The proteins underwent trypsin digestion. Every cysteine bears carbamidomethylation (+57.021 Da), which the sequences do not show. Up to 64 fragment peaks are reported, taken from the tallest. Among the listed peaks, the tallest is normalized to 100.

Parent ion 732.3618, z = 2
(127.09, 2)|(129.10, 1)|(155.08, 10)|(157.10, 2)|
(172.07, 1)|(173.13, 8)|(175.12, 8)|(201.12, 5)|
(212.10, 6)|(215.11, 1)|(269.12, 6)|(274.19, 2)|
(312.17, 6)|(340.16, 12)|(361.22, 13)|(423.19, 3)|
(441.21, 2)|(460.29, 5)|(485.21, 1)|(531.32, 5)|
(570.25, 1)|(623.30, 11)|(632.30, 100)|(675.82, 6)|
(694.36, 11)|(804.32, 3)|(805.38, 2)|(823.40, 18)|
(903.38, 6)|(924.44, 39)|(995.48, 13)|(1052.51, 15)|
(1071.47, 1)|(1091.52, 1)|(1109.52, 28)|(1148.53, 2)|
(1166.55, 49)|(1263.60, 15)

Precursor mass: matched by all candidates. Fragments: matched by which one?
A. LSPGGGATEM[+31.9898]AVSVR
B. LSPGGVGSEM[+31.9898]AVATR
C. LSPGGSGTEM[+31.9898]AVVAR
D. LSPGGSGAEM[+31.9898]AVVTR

Which one? A, LSPGGGATEM[+31.9898]AVSVR. Number of matched b and y ions: 16 for A, 8 for B, 8 for C and 8 for D.

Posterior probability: 0.90
Annotated peaks: 127.09 -> internal PG-CO, 155.08 -> internal PG, 172.07 -> internal GGG, 173.13 -> a2, 175.12 -> y1, 201.12 -> b2, 212.10 -> internal PGG, 269.12 -> internal PGGG, 274.19 -> y2, 340.16 -> internal PGGGA, 361.22 -> y3, 441.21 -> internal PGGGAT, 460.29 -> y4, 531.32 -> y5, 623.30 -> y13-H2O++, 632.30 -> y13++, 675.82 -> y14++, 694.36 -> y6, 805.38 -> y7-H2O, 823.40 -> y7, 924.44 -> y8, 995.48 -> y9, 1052.51 -> y10, 1091.52 -> y11-H2O, 1109.52 -> y11, 1148.53 -> y12-H2O, 1166.55 -> y12, 1263.60 -> y13